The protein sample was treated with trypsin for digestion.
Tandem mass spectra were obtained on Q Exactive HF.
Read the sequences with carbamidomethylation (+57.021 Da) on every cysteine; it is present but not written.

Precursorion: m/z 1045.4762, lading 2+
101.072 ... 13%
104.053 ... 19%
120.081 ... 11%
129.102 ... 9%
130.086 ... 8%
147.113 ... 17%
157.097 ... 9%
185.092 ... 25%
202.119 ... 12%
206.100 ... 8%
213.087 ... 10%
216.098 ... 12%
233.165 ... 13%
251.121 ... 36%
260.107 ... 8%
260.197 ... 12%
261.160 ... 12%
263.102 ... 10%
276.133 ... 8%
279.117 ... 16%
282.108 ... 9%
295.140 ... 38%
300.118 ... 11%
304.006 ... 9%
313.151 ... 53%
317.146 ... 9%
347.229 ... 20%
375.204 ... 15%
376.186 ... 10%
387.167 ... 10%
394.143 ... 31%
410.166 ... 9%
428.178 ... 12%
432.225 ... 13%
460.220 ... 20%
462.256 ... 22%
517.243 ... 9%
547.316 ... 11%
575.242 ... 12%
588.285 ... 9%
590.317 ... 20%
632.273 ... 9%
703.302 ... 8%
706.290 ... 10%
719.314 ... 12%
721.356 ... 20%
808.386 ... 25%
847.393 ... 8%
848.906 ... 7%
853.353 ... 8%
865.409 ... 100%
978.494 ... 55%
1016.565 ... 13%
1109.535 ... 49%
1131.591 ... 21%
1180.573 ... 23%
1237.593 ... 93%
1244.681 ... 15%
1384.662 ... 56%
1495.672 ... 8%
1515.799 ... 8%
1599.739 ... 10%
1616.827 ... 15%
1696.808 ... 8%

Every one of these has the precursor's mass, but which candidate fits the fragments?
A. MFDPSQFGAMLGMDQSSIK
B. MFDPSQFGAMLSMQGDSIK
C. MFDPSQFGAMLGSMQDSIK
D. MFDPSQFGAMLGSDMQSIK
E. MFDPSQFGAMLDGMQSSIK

Option: C; peptide: MFDPSQFGAMLGSMQDSIK. b and y ions matched to peaks: 17 for A, 17 for B, 20 for C, 18 for D and 16 for E.

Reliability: 99%
Explained peaks:
865.41	y8
1237.59	y12
1384.66	y13
978.49	y9
313.15	internal PSQ
1109.54	y10
295.14	internal PSQ-H2O
251.12	a2
394.14	b3
808.39	y7
185.09	internal PS
1180.57	y11
462.26	y4
347.23	y3
460.22	internal PSQF
721.36	y6
590.32	y5
104.05	M immonium
147.11	y1
279.12	b2
101.07	Q immonium
260.20	y2
216.10	internal SQ
428.18	internal DPSQ
300.12	internal DPS
120.08	F immonium
213.09	internal DP
1599.74	y15
706.29	b6
263.10	internal FD
157.10	internal PS-CO
282.11	internal DPS-H2O
129.10	y1-H2O
517.24	internal PSQFG
276.13	internal QF
1696.81	y16
847.39	y8-H2O
260.11	internal MQ
853.35	b7
130.09	y1-NH3
848.91	y16(2+)